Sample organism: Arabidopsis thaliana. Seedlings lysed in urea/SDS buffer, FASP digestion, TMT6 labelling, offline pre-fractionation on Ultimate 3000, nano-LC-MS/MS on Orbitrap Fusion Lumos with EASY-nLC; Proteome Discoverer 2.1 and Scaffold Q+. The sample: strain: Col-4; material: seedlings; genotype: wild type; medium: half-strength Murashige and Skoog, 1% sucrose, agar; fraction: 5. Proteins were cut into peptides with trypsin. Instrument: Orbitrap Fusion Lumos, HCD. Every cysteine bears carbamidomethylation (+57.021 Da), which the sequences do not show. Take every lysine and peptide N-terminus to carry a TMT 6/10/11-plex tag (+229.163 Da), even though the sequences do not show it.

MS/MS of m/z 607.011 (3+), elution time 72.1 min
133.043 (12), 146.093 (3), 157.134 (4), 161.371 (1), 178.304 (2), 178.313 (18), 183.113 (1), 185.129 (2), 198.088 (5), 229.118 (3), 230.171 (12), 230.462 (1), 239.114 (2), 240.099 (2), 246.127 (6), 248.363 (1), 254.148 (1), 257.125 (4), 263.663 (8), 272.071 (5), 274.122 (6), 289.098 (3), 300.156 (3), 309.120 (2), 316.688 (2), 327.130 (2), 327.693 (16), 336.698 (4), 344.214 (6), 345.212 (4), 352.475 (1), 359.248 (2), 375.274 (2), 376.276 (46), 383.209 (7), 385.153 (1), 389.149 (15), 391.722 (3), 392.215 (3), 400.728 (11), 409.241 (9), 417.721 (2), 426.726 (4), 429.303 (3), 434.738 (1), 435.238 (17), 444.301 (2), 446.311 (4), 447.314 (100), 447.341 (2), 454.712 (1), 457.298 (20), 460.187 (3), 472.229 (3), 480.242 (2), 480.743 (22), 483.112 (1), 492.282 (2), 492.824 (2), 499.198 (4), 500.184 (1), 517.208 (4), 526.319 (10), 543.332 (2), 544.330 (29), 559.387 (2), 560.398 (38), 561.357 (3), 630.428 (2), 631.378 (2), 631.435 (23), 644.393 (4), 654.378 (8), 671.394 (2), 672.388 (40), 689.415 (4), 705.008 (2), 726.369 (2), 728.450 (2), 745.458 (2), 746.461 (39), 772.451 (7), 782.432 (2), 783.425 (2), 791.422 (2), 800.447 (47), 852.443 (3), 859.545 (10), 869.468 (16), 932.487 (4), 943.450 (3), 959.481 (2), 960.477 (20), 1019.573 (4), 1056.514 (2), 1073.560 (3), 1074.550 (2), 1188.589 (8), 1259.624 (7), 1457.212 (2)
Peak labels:
y2: 447.314
b5: 800.447
y1: 376.276
b4: 672.388
y5: 746.461
y3: 560.398
b3: 544.330
y4: 631.435
b6: 960.477
b2: 457.298
int(CLN(+0.98)): 389.149
imm. C(cam): 133.043
tag ion: 230.171
y6: 859.545
b3-H2O: 526.319
b8: 1188.589
b4-H2O: 654.378
a5: 772.451
b9: 1259.624
int(CL): 274.122
b1: 344.214
int(CL-CO): 246.127
a4: 644.393
int(QCLN(+0.98)): 517.208
y7: 1019.573
a6: 932.487
int(AL-CO): 157.134
int(QQ): 257.125
int(LN(+0.98)A): 300.156
int(LN(+0.98)): 229.118
a2: 429.303
b7: 1073.560
b6-NH3: 943.450
int(QC): 289.098
int(CLN(+0.98)A): 460.187
b5-H2O: 782.432
b5-NH3: 783.425
int(AL): 185.129
y1-NH3: 359.248
Top candidate: NLSQQCLN(+0.98)ALAK
Est. probability: 0.99
Modifications: deamidation on N8
Chemical formula: C72[13C]8H137N19[15N]2O24S
Calculated monoisotopic mass: 1818.0075 Da
Share of listed intensity explained: 70%
Bond coverage: 11 of 11
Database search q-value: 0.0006
Neutral mass: 1818.011 Da
Order not fixed by the main ion series: none